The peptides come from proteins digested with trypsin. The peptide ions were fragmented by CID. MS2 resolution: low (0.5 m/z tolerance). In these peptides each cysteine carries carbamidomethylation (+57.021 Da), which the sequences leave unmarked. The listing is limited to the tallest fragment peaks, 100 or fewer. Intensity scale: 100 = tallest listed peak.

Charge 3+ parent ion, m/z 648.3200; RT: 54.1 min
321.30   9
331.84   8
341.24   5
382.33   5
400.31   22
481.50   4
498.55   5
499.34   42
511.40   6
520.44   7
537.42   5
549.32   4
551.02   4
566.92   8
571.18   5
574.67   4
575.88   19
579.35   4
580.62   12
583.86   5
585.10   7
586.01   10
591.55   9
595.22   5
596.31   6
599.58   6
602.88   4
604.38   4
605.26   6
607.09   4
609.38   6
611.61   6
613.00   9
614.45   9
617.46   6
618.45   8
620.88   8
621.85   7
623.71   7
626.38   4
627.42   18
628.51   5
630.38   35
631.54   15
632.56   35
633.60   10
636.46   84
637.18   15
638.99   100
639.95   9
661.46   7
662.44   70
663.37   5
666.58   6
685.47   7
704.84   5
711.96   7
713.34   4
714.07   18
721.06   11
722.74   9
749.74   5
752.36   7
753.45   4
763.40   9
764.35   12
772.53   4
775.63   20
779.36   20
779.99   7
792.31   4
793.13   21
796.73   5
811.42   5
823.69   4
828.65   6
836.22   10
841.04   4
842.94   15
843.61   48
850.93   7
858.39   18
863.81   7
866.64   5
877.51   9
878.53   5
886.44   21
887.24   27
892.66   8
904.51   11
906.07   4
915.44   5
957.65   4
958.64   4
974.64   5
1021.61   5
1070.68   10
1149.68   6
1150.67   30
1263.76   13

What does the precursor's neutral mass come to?
1941.938 Da [(m/z − 1.00728) × 3].

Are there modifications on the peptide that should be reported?
Yes. Present: a heavy SILAC label on K8 and a heavy SILAC label on R17.

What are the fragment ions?
y3 400.31 | y4 499.34 | y5 662.44 | y5++ 331.84 | y6 775.63 | y7 904.51 | y10++ 620.88 | y12++ 721.06 | y14++ 793.13 | y15++ 843.61 | b10++ 520.44 | b14++ 772.53 | y3-H2O 382.33 | b3-H2O 341.24 | b11-H2O++ 575.88 | b12-H2O++ 632.56 | b13-H2O++ 714.07 | b14-H2O++ 763.40 | y5 isotope 663.37

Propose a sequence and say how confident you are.
EQTGSEAK(+8)AEEIYVNTR(+10), 0.99

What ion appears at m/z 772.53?
The peak at m/z 772.53 is the ion b14++, which here means the first 14 residues (EQTGSEAKAEEIYV), charge 2+.